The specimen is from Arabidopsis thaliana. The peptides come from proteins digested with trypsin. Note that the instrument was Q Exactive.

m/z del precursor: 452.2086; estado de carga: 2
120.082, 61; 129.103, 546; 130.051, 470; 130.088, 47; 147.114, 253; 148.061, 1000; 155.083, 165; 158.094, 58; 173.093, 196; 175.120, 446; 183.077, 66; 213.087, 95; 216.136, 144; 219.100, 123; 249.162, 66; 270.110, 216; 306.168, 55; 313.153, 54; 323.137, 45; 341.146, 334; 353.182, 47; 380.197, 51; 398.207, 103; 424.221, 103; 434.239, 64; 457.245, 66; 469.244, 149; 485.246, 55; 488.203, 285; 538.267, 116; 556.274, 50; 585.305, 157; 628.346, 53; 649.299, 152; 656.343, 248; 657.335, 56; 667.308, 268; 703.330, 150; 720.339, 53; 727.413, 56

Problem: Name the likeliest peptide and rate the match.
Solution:
#1 EASKPDGAE (very strong)

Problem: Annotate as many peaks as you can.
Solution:
148.061 y1
130.051 y1-H2O
341.146 int. PDGA
488.203 y5
667.308 b7-H2O
270.110 b3-H2O
173.093 a2
703.330 y7
216.136 int. SK
219.100 y2
398.207 b4-H2O
213.087 int. PD
183.077 b2-H2O

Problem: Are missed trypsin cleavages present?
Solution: Count: 0.

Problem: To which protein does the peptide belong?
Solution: 14-3-3-like protein GF14 psi (GRF3, P42644), residues 247 to 255; the same sequence is also encoded elsewhere (other genes: 1).